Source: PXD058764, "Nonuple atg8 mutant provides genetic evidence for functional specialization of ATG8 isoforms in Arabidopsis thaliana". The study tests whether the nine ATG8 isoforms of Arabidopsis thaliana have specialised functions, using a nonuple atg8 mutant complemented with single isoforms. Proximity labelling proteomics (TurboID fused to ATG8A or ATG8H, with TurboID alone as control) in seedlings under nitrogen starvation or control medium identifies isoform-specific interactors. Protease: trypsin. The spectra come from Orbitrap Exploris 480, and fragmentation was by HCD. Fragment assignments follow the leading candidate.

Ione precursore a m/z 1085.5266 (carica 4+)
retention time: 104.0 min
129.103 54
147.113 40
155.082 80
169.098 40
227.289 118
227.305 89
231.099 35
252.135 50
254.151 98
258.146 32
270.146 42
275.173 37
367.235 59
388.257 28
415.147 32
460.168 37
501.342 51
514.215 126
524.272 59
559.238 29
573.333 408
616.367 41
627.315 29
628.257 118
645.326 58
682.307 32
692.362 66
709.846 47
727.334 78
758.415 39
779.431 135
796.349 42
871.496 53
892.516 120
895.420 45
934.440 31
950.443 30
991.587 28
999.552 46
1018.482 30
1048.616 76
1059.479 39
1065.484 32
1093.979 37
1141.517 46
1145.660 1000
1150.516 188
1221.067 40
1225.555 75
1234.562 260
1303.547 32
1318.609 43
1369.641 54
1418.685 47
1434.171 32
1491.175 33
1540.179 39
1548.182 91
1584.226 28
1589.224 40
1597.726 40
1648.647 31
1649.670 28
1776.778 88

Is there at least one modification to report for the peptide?
No, none to report.

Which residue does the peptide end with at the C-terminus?
K, lysine.

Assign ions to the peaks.
* 1145.66 = y10
* 573.33 = y10 2+
* 1234.56 = b22 2+
* 1150.52 = b20 2+
* 779.43 = y6
* 514.22 = internal PATED
* 892.52 = y7
* 628.26 = internal PATEDN
* 254.15 = internal VPG
* 1548.18 = b28 2+
* 1776.78 = b15
* 155.08 = internal PG
* 1048.62 = y9
* 1225.56 = b22-H2O 2+
* 367.24 = internal PGVL
* 524.27 = internal PPSEL
* 645.33 = internal PGVLYD
* 129.10 = y1-H2O
* 501.34 = y4
* 252.14 = internal PAT-H2O
* 1141.52 = b20-H2O 2+
* 1318.61 = b24 2+
* 270.15 = internal PAT
* 616.37 = y5
* 169.10 = internal PA
* 147.11 = y1
* 1597.73 = b29 2+
* 1589.22 = b29-NH3 2+
* 1059.48 = b9
* 275.17 = y2
* 460.17 = internal TEDN
* 1093.98 = b19 2+
* 231.10 = internal TE
* 1491.18 = b27 2+
* 1065.48 = b29 3+
* 1303.55 = b11
* 258.15 = y2-NH3
* 415.15 = b4-H2O
* 388.26 = y3
* 991.59 = y8

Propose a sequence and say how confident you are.
ESESPNTWKEDSEEKPPSELPAPATEDNVPGVLYDLLQK [99%]

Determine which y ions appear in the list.
y1, y2, y3, y4, y5, y6, y7, y8, y9 and y10.

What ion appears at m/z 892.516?
The peak at m/z 892.516 comes from y7, that is, the last 7 residues (LYDLLQK), charge 1+.

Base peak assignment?
That peak, m/z 1145.660, is y10: the last 10 residues (PGVLYDLLQK), charge 1+.